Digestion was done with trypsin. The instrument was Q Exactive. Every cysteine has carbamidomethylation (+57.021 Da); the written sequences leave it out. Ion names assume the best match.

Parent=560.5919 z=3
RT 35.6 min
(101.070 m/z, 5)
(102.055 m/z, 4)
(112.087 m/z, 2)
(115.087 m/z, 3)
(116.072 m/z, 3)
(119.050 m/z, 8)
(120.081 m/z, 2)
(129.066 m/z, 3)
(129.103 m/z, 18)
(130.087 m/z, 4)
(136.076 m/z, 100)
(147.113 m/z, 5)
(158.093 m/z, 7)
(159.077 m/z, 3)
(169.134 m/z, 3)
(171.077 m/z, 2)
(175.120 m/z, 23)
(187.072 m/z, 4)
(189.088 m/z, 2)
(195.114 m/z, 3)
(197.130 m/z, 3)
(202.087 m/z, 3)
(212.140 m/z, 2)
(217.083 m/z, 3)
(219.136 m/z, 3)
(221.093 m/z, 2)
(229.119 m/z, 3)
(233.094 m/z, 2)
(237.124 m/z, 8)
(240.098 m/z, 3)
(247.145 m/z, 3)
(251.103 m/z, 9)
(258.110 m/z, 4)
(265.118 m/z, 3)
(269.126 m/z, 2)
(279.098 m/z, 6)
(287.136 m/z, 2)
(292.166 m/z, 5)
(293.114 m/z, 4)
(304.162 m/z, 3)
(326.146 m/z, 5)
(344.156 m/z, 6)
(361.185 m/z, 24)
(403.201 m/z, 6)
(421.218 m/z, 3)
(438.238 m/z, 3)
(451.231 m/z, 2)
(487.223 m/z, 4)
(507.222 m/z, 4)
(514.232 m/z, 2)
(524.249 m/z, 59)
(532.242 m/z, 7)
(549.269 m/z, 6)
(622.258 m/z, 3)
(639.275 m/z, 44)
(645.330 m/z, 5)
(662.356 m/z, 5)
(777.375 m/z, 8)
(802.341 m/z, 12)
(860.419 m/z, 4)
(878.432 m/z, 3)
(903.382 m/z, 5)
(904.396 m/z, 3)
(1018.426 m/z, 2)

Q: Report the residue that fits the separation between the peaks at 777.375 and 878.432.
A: The observed gap, 101.057, agrees with the residue mass of threonine (T), 101.048.

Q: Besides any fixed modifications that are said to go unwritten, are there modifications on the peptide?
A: None.

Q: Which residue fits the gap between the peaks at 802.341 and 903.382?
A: Observed difference: 101.041. Matching residue: threonine (T). Residue mass: 101.048.

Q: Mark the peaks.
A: {"imm Q": 101.070, "imm E": 102.055, "imm R-NH3": 112.087, "imm Y": 136.076, "y1-NH3": 158.093, "int GE-CO": 159.077, "y1": 175.120, "int GE": 187.072, "int DT-CO": 189.088, "int DT": 217.083, "int YG": 221.093, "int LD": 229.119, "int TY-CO": 237.124, "int EQ-H2O": 240.098, "int YD-CO": 251.103, "int EQ": 258.110, "int TY": 265.118, "int YD": 279.098, "y2-NH3": 287.136, "b2": 292.166, "int YE": 293.114, "y2": 304.162, "y3-NH3": 344.156, "y3": 361.185, "b3-H2O": 403.201, "y4-NH3": 507.222, "y4": 524.249, "b4-NH3": 532.242, "b4": 549.269, "y5": 639.275, "b5-NH3": 645.330, "b5": 662.356, "b6": 777.375, "y6": 802.341, "b7-H2O": 860.419, "b7": 878.432, "y7": 903.382, "y8": 1018.426}

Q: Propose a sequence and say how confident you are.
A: {"KYEQLDTYDYGER": "99%"}

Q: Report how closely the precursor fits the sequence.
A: With a calculated m/z of 560.5898, the error comes to +3.8 ppm.

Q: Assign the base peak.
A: The peak at m/z 136.076 is the ion imm Y, which here means the immonium ion of tyrosine.

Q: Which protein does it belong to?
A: Probable queuosine precursor transporter (HMPREF9195_00878, A0AA87NTU5, Treponema medium), residues 216 to 228.

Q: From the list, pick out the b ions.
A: b2, b4, b5, b6 and b7.